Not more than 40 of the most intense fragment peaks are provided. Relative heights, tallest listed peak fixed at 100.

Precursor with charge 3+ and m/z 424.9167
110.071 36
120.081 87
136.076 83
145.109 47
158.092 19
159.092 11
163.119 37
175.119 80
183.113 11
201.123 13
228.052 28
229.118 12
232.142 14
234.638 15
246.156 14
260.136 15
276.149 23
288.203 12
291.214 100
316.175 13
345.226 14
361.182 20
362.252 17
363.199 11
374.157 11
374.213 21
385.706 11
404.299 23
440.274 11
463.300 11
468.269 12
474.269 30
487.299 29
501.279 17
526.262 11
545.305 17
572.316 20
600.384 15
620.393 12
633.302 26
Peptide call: (itraq4)-SLEAQIIQAR [0.99]
Modified residues: an iTRAQ 4-plex tag on the N-terminus; Monoisotopic mass: 1271.7319 Da; Matched intensity: 30%; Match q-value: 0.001; Source protein: Coiled-coil and C2 domain-containing protein 1B (Cc2d1b, Q8BRN9); Protein's organism: Mus musculus; Order not shown by the fragments: none
Matched peaks:
cleaved tag: 145.11
y1-NH3: 158.09
y1: 175.12
b1: 232.14
y2: 246.16
b2: 345.23
y3: 374.21
b3: 474.27
y4: 487.30
b4: 545.31
y5: 600.38

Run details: Organism(s): Mus musculus. The sample: material: sperm; itraq mix: Cmtm4 knockout and wild type. Proteolysis: trypsin. Data were collected on Q Exactive.